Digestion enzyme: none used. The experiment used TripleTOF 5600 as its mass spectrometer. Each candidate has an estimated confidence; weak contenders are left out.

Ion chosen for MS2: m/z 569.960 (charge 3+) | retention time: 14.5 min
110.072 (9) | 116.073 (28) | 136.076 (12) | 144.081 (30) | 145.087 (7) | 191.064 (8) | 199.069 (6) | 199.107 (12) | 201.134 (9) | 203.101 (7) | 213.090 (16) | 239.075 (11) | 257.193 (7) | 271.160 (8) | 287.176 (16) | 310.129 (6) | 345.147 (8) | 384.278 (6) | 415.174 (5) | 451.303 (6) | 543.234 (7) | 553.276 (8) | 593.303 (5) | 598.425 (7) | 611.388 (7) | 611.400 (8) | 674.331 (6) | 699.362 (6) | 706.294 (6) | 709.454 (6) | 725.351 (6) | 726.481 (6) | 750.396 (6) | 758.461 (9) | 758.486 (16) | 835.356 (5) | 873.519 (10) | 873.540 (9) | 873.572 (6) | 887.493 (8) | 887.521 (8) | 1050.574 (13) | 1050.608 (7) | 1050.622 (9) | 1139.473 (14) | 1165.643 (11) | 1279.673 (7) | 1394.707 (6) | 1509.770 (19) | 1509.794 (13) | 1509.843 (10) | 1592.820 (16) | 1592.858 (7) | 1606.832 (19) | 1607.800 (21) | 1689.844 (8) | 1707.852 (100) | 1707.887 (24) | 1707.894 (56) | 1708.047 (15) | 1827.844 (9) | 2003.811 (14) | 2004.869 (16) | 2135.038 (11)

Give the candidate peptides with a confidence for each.
  TPDTQYEFQVRVKP, 99%

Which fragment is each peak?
[(116.073, "y1"), (136.076, "immonium Y"), (199.107, "b2"), (345.147, "int. DTQ"), (384.278, "int. RVK"), (415.174, "b4"), (543.234, "b5"), (598.425, "y5"), (674.331, "b11-H2O^2+"), (706.294, "b6"), (709.454, "y6-NH3"), (726.481, "y6"), (835.356, "b7"), (873.540, "y7"), (1165.643, "y9"), (1394.707, "y11"), (1509.770, "y12"), (1592.820, "b13"), (1606.832, "y13"), (1707.887, "p")]

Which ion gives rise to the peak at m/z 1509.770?
The peak at m/z 1509.770 is y12: the last 12 residues (DTQYEFQVRVKP), charge 1+.